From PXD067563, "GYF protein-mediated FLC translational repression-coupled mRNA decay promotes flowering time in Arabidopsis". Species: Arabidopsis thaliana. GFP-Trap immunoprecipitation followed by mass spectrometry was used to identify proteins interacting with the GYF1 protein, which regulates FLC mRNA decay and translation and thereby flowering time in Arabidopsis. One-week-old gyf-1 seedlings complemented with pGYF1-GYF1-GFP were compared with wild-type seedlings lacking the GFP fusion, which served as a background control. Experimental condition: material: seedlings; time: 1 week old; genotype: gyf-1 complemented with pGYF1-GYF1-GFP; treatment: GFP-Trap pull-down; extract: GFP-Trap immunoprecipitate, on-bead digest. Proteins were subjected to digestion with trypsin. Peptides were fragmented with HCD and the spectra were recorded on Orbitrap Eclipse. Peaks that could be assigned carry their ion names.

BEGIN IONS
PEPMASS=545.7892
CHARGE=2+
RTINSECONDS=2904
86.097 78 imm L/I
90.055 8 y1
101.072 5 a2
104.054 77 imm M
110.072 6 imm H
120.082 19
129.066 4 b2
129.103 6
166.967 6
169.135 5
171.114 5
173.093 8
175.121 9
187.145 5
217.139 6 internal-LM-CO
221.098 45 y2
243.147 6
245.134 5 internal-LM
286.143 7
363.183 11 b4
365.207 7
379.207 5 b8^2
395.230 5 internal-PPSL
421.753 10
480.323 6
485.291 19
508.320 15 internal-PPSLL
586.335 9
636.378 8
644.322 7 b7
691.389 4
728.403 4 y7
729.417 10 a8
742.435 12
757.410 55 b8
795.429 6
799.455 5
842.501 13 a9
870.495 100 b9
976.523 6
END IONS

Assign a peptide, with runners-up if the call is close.
GAPHPPSLLMA 99%

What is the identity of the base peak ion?
The annotation at m/z 870.495 is b9, which stands for the first 9 residues (GAPHPPSLL), charge 1+.

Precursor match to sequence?
The mass error is -0.2 ppm, as the calculated m/z is 545.7893.

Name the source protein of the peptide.
Glycine dehydrogenase (decarboxylating) 1, mitochondrial (GLDP1, Q94B78), residues 970 to 980 (other genes whose proteins hold it: 7).